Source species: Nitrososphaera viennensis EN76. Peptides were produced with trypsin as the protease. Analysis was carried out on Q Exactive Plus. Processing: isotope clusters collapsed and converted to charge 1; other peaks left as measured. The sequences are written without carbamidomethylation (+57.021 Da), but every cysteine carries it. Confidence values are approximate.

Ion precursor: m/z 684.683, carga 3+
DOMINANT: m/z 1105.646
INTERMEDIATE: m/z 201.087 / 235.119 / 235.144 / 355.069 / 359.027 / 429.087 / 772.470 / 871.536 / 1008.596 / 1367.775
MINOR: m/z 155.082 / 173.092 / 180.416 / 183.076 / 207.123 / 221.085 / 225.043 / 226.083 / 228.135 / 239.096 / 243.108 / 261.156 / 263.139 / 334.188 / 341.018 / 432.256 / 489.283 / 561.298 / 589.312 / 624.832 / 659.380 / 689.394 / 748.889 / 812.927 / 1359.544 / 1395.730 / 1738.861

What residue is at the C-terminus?
K (lysine).

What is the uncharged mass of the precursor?
M = (m/z − 1.00728) × 3 = 2051.027 Da.

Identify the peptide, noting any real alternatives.
EAINQTFAGTGSSVKEERK
Estimated confidence: near certain
Other candidates: none close

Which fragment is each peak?
- b2+, 201.087
- y14++, 748.889
- y11++, 589.312
- y16+, 1738.861
- y13+, 1395.730
- a2+, 173.092
- y4+, 561.298
- y12++, 624.832
- y5+, 689.394
- b2-H2O+, 183.076
- y3+, 432.256

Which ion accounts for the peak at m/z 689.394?
The peak at m/z 689.394 comes from y5+, that is, the last 5 residues (KEERK), charge 1+.

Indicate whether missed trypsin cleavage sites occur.
2, C-terminal to K15 and R18.

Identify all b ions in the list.
b2.